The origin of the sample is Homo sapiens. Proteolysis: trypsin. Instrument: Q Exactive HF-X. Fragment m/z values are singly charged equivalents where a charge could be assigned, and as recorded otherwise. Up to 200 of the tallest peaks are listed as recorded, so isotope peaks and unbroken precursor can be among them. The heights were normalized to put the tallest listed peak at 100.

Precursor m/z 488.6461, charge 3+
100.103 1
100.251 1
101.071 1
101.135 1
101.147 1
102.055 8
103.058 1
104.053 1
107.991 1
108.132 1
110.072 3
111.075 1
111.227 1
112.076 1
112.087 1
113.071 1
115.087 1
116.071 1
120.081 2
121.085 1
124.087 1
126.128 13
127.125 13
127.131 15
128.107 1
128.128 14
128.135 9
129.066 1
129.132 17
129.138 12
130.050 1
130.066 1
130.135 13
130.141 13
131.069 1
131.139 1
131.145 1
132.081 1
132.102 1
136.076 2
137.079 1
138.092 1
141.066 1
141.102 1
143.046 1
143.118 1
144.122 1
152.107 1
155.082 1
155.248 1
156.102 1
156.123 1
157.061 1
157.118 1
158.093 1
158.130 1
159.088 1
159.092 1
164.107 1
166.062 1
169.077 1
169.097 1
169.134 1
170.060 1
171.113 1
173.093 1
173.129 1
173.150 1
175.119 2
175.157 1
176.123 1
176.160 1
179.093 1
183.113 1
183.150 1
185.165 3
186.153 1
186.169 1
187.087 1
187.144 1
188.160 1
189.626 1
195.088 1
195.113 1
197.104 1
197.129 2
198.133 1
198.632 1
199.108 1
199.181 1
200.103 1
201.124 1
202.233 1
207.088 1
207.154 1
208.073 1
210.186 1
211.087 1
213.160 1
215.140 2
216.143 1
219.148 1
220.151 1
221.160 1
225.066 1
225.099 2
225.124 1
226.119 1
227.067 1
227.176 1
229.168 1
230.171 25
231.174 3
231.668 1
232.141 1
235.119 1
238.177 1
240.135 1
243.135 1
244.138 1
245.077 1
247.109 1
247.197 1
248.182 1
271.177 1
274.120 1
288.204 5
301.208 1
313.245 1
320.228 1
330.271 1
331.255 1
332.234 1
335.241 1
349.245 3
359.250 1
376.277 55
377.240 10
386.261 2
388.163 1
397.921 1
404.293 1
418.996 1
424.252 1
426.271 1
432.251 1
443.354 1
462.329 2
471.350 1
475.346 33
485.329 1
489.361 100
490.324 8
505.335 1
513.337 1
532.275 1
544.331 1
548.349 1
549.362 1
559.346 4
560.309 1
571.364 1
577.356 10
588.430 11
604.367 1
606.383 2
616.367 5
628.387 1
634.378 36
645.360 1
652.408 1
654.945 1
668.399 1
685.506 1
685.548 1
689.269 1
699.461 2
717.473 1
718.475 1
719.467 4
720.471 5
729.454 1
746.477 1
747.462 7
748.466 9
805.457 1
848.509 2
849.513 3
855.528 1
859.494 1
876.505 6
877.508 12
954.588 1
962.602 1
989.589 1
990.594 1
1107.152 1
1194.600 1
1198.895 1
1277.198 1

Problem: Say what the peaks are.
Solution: [(376.277, "y1 +K[TMT6plex]"), (475.346, "y2 +V"), (238.177, "y2(2+)"), (588.430, "y3 +L"), (717.473, "y4 +E"), (377.240, "b1 +[TMT6plex]-F"), (490.324, "b2 +L"), (577.356, "b3 +S"), (634.378, "b4 +G"), (747.462, "b5 +L"), (876.505, "b6 +E"), (989.589, "b7 +L"), (359.250, "y1-NH3"), (699.461, "y4-H2O"), (559.346, "b3-H2O"), (616.367, "b4-H2O"), (729.454, "b5-H2O"), (349.245, "a1"), (462.329, "a2"), (549.362, "a3"), (606.383, "a4"), (719.467, "a5"), (848.509, "a6"), (143.118, "int(GL-CO)"), (171.113, "int(GL)"), (173.129, "int(LS-CO)"), (183.113, "int(LS-H2O)"), (185.165, "int(LV-CO)"), (201.124, "int(LS)"), (213.160, "int(LV)"), (215.140, "int(LE-CO)"), (225.124, "int(LE-H2O)"), (243.135, "int(LE)"), (102.055, "imm(E)"), (120.081, "imm(F)"), (230.171, "whole tag"), (126.128, "reporter ion"), (127.125, "reporter ion"), (127.131, "reporter ion"), (128.128, "reporter ion"), (128.135, "reporter ion"), (129.132, "reporter ion"), (129.138, "reporter ion"), (130.135, "reporter ion"), (130.141, "reporter ion"), (131.139, "reporter ion"), (131.145, "reporter ion"), (103.058, "imm(E) iso1"), (121.085, "imm(F) iso1"), (144.122, "int(GL-CO) iso1"), (186.169, "int(LV-CO) iso1"), (216.143, "int(LE-CO) iso1"), (231.174, "whole tag iso1"), (244.138, "int(LE) iso1")]

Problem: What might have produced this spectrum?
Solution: [TMT6plex]-FLSGLELVK[TMT6plex]
Probability correct: 0.99

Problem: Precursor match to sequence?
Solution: From the calculated m/z, 488.6461, an error of 0.0 ppm follows.

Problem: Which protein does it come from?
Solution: EKC/KEOPS complex subunit TP53RK (TP53RK, Q96S44), residues 32 to 40.